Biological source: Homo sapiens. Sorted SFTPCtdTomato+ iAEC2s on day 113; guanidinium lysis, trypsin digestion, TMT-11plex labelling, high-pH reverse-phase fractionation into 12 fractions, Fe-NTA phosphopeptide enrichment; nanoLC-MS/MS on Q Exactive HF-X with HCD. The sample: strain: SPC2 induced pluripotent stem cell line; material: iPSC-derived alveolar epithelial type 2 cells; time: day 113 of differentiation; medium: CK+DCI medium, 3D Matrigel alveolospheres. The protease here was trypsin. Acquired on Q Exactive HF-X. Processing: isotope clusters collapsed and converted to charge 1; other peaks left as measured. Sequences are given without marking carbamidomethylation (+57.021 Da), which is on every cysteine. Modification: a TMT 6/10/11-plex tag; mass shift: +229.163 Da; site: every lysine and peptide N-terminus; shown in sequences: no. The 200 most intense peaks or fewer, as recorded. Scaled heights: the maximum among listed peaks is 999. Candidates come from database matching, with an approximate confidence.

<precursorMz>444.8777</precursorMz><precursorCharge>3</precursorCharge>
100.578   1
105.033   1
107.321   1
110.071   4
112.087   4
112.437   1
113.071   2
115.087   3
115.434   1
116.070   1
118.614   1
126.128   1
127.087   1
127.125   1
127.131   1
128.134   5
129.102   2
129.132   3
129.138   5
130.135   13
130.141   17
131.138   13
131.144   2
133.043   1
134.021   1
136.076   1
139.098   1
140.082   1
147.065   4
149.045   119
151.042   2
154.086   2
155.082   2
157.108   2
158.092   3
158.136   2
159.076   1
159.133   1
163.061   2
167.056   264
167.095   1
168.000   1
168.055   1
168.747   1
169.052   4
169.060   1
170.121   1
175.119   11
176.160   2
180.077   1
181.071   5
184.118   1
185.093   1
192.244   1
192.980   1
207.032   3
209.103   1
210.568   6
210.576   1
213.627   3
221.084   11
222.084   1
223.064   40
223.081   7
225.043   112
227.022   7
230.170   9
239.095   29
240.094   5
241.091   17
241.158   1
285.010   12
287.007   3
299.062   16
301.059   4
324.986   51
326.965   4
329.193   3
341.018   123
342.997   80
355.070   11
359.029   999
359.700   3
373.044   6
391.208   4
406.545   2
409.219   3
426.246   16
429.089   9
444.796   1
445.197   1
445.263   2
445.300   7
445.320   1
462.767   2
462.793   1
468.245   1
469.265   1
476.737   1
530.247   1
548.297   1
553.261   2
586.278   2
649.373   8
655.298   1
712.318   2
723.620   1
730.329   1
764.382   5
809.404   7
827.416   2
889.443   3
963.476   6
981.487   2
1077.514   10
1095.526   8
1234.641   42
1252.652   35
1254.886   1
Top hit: HRGS[Phospho]CPGPR
P(correct): 90%
Monoisotopic mass: 1331.6121 Da
Error: -0.6 ppm
Bond coverage: 5 of 8
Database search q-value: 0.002
Protein match: Phosphatidate cytidylyltransferase 1 (CDS1, Q92903)
Location: 6-14
Species: Homo sapiens
Precursor neutral mass: 1331.611 Da
Order not shown by the fragments: R2-S4, G7-P8
Peak annotations:
* 110.071 = H immonium
* 112.087 = R-NH3 immonium
* 126.128 = tag reporter
* 127.125 = tag reporter
* 127.131 = tag reporter
* 128.134 = tag reporter
* 129.132 = tag reporter
* 129.138 = tag reporter
* 130.135 = tag reporter
* 130.141 = tag reporter
* 131.138 = tag reporter
* 131.144 = tag reporter
* 133.043 = C(cam) immonium
* 157.108 = y(1)-H2O
* 158.092 = y(1)-NH3
* 175.119 = y(1)
* 184.118 = b(1)^2
* 213.627 = y(4)^2
* 230.170 = tag ion
* 329.193 = y(3)
* 409.219 = y(4)-NH3
* 426.246 = y(4)
* 586.278 = y(5)
* 649.373 = b(4)-H3PO4
* 655.298 = y(6)-H3PO4
* 712.318 = y(7)-H3PO4
* 730.329 = b(4)-NH3
* 809.404 = b(5)-H3PO4
* 963.476 = b(7)-H3PO4